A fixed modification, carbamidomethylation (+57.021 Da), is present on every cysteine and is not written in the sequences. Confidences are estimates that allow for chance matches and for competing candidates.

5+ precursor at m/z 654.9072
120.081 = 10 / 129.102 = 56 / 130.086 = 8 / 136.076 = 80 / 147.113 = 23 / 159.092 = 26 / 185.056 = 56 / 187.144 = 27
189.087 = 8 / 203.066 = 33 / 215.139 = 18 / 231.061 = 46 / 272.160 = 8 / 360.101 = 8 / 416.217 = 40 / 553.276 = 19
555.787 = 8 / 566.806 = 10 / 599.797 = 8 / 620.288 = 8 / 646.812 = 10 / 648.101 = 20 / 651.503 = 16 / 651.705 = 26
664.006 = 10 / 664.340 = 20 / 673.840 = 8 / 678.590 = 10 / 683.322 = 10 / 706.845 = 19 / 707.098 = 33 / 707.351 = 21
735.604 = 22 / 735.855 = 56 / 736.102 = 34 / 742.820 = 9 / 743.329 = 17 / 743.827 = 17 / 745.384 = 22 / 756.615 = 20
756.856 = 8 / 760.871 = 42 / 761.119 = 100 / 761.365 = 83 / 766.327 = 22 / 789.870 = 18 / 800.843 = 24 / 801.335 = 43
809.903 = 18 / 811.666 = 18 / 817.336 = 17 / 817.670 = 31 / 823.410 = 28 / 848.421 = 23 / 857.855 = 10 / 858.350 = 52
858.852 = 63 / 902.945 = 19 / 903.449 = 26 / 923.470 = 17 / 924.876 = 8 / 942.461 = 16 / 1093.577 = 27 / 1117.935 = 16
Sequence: DDTDDEIAKYDGKWEVEEMKESKLPGDK
How sure: highly likely
Mods: none | Theoretical neutral mass: 3269.4922 Da | Precursor error: +2.3 ppm | Bonds covered: 8 of 27 | Protein's organism: Homo sapiens | Measured neutral mass: 3269.500 Da | Stretches of unproven order: T3-D11, G12-K13, V16-E18, M19-L24, P25-D27
Explained peaks: {"147.113": "y(1)", "416.217": "y(4)", "566.806": "y(10)²⁺", "745.384": "y(13)²⁺", "809.903": "y(14)²⁺", "902.945": "y(15)²⁺", "664.006": "y(17)³⁺", "231.061": "b(2)", "129.102": "y(1)-H2O", "130.086": "y(1)-NH3", "203.066": "a(2)", "651.503": "prec-NH3⁵⁺", "360.101": "int. DDE", "136.076": "Imm-Y", "159.092": "Imm-W", "651.705": "prec-NH3⁵⁺+i", "664.340": "y(17)³⁺+i", "903.449": "y(15)²⁺+i"}

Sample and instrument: Material from Homo sapiens was analysed. The peptides come from proteins digested with trypsin. The technique used to fragment the peptides was HCD.